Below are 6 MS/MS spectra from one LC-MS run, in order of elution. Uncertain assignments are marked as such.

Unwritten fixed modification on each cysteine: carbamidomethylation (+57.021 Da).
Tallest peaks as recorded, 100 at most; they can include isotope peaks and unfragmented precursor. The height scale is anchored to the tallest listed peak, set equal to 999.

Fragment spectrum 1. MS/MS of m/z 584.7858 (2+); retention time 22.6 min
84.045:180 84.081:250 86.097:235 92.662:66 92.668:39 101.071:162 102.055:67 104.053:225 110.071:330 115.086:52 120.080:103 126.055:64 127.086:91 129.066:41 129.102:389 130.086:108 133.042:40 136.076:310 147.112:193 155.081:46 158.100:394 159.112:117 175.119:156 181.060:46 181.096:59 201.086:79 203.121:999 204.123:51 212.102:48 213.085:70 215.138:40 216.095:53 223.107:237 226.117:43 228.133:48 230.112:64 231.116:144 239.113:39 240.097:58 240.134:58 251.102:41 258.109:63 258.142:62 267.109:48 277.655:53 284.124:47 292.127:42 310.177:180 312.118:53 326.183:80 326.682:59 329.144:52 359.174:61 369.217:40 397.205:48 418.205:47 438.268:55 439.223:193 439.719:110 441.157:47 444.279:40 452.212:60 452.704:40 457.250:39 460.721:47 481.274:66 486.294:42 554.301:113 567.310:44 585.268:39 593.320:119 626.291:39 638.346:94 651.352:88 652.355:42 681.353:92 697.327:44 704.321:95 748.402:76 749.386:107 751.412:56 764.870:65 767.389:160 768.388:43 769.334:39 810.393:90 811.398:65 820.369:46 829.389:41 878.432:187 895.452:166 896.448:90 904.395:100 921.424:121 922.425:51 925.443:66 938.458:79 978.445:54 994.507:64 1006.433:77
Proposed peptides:
1. [Carbamyl]-MVQEAEKYK, 0.30
2. MVQEAEK[Carbamyl]YK, 0.25
The site of the modification is ambiguous.
Annotation for the first candidate: 147.112 is y1+ | 310.177 is y2+ | 438.268 is y3+ | 567.310 is y4+ | 638.346 is y5+ | 767.389 is y6+ | 895.452 is y7+ | 994.507 is y8+ | 129.102 is y1-H2O+ | 130.086 is y1-NH3+ | 439.223 is y7-H2O++ | 329.144 is int QEA | 84.045 is immonium E-H2O | 84.081 is immonium K-NH3 | 101.071 is immonium Q | 102.055 is immonium E | 104.053 is immonium M | 136.076 is immonium Y | 768.388 is y6+ 13C | 896.448 is y7+ 13C

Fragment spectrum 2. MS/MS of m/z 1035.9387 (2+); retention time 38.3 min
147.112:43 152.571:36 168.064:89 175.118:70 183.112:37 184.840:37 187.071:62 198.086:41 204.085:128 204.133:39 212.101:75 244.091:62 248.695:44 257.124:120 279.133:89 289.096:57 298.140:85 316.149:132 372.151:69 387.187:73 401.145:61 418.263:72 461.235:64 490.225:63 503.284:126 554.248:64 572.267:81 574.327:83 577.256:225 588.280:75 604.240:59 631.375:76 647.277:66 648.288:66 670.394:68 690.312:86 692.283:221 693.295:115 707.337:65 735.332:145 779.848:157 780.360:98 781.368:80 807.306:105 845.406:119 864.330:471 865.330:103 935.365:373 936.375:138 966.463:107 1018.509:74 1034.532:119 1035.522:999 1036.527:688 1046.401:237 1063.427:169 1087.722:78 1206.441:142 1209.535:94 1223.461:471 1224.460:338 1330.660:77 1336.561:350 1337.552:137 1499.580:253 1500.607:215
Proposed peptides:
1. LSDAGQYLCQAGDDSNS[Formyl]NK, 0.80
2. LSDAGQYLCQAGDDS[Formyl]NSNK, 0.05
The site of the modification is ambiguous.
Annotation for the first candidate: 147.112 is y1+ | 490.225 is y4+ | 577.256 is y5+ | 692.283 is y6+ | 807.306 is y7+ | 864.330 is y8+ | 935.365 is y9+ | 1063.427 is y10+ | 1223.461 is y11+ | 316.149 is b3+ | 387.187 is b4+ | 572.267 is b6+ | 735.332 is b7+ | 1046.401 is y10-NH3+ | 1206.441 is y11-NH3+ | 183.112 is b2-H2O+ | 298.140 is b3-H2O+ | 554.248 is b6-H2O+ | 707.337 is a7+ | 187.071 is int DA | 244.091 is int DAG | 257.124 is int AGQ | 289.096 is int CQ | 372.151 is int DAGQ | 865.330 is y8+ 13C | 936.375 is y9+ 13C | 1224.460 is y11+ 13C

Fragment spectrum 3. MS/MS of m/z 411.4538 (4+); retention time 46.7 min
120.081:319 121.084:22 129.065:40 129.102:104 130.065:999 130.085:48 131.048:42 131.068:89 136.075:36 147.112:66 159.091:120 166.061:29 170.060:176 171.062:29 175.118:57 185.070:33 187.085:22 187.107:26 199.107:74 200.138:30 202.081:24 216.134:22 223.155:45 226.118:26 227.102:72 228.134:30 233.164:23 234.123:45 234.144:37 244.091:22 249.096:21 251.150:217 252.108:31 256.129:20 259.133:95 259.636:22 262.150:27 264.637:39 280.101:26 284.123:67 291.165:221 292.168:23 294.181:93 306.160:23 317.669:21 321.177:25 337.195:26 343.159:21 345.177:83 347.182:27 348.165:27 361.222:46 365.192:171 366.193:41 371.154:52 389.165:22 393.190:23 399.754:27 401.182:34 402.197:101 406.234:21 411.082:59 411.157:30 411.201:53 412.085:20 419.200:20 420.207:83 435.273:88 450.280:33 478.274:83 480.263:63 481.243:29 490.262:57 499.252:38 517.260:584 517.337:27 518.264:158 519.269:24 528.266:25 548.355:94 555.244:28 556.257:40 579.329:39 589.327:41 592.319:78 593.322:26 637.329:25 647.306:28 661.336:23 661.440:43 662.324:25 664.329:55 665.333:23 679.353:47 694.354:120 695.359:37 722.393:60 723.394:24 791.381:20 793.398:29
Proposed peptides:
1. LHNLNSNWFPEGSK, 0.99
Annotation: 147.112 is y1+ | 234.144 is y2+ | 291.165 is y3+ | 420.207 is y4+ | 517.260 is y5+ | 259.133 is y5++ | 664.329 is y6+ | 251.150 is b2+ | 365.192 is b3+ | 478.274 is b4+ | 592.319 is b5+ | 679.353 is b6+ | 793.398 is b7+ | 129.102 is y1-H2O+ | 130.085 is y1-NH3+ | 216.134 is y2-H2O+ | 402.197 is y4-H2O+ | 499.252 is y5-H2O+ | 647.306 is y6-NH3+ | 347.182 is b3-H2O+ | 348.165 is b3-NH3+ | 661.336 is b6-H2O+ | 662.324 is b6-NH3+ | 223.155 is a2+ | 337.195 is a3+ | 450.280 is a4+ | 199.107 is int PE-CO | 200.138 is int NL-CO | 202.081 is int NS | 227.102 is int PE | 228.134 is int NL | 252.108 is int HN | 284.123 is int PEG | 371.154 is int PEGS | 120.081 is immonium F | 159.091 is immonium W | 121.084 is immonium F 13C | 259.636 is y5++ 13C | 292.168 is y3+ 13C | 366.193 is b3+ 13C | 518.264 is y5+ 13C | 519.269 is y5+ 13C2 | 593.322 is b5+ 13C | 665.333 is y6+ 13C

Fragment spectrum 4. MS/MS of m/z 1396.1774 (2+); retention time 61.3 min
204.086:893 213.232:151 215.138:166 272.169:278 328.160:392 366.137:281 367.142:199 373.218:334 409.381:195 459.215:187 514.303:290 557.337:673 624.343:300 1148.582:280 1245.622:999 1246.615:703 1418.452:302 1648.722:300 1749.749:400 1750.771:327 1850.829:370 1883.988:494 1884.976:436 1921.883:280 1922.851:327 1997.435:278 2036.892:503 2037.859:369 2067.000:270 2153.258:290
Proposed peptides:
1. QAQVTLIDATTCNEPQAYNDAITPR as its M+1 isotope, 0.90
Annotation: 272.169 is y2+ | 373.218 is y3+ | 557.337 is y5+ | 1148.582 is y10+ | 1245.622 is y11+ | 1648.722 is y14+ | 1749.749 is y15+ | 1850.829 is y16+ | 1921.883 is y17+ | 2036.892 is y18+ | 328.160 is b3+ | 624.343 is b6-NH3+ | 215.138 is int TL | 1246.615 is y11+ 13C

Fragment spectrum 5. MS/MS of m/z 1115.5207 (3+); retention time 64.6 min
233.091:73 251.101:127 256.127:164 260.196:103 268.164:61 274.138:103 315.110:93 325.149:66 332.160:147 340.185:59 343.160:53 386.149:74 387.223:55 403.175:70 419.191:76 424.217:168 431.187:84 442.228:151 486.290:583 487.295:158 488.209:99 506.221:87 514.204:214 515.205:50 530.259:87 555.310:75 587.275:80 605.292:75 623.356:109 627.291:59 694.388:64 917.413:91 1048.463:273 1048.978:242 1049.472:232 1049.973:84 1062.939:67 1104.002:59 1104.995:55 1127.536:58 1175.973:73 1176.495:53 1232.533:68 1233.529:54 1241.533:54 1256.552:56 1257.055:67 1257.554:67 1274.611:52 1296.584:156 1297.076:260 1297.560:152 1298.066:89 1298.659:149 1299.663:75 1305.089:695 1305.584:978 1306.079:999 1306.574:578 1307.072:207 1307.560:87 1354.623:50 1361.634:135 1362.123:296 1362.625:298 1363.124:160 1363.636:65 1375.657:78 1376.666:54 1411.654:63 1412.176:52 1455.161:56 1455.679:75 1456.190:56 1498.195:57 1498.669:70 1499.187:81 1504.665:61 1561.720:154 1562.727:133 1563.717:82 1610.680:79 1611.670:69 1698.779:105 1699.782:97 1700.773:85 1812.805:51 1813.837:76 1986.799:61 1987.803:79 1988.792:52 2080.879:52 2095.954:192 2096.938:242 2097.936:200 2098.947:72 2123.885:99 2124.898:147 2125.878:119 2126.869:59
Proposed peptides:
1. YSVSSVLPGCAQPWNHGETFTCTAAHPELK, 0.99
Annotation: 260.196 is y2+ | 486.290 is y4+ | 623.356 is y5+ | 694.388 is y6+ | 1127.536 is y10+ | 1274.611 is y11+ | 1375.657 is y12+ | 1561.720 is y14+ | 1698.779 is y15+ | 1812.805 is y16+ | 2095.954 is y18+ | 1256.552 is y22++ | 1305.089 is y23++ | 1361.634 is y24++ | 1498.195 is y27++ | 251.101 is b2+ | 1104.002 is y19-NH3++ | 1296.584 is y23-NH3++ | 233.091 is b2-H2O+ | 332.160 is b3-H2O+ | 419.191 is b4-H2O+ | 506.221 is b5-H2O+ | 605.292 is b6-H2O+ | 256.127 is int SVS-H2O | 268.164 is int LPG | 274.138 is int SVS | 315.110 is int PGC | 340.185 is int PEL | 386.149 is int PGCA | 387.223 is int SSVL | 514.204 is int PGCAQ | 487.295 is y4+ 13C | 515.205 is int PGCAQ 13C | 1257.055 is y22++ 13C | 1257.554 is y22++ 13C2 | 1297.076 is y23-NH3++ 13C | 1305.584 is y23++ 13C | 1306.079 is y23++ 13C2 | 1306.574 is y23++ 13C3 | 1362.123 is y24++ 13C | 1362.625 is y24++ 13C2 | 1363.124 is y24++ 13C3 | 1376.666 is y12+ 13C | 1562.727 is y14+ 13C | 1563.717 is y14+ 13C2 | 1699.782 is y15+ 13C | 1700.773 is y15+ 13C2

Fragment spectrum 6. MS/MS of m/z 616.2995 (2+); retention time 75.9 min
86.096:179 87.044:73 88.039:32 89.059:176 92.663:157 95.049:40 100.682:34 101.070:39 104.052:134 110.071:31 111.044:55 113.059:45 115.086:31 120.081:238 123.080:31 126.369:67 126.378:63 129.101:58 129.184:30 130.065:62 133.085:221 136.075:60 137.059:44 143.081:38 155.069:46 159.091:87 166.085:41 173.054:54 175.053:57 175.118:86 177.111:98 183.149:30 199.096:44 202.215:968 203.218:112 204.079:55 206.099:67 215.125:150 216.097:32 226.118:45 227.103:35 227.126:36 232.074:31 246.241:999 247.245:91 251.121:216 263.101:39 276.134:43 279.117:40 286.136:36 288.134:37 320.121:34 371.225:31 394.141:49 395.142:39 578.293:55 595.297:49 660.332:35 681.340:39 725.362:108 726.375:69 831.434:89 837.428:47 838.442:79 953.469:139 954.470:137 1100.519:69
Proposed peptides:
1. MFDLFQQFR, 0.80
Annotation: 175.118 is y1+ | 578.293 is y4+ | 725.362 is y5+ | 838.442 is y6+ | 953.469 is y7+ | 1100.519 is y8+ | 279.117 is b2+ | 394.141 is b3+ | 251.121 is a2+ | 86.096 is immonium L/I | 88.039 is immonium D | 101.070 is immonium Q | 104.052 is immonium M | 120.081 is immonium F | 954.470 is y7+ 13C

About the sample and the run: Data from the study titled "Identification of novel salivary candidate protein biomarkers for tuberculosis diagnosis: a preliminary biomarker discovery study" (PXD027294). The sample was obtained from Homo sapiens. Sample details: material: saliva. Protein cleavage by trypsin. Run on Q Exactive, fragmented with HCD.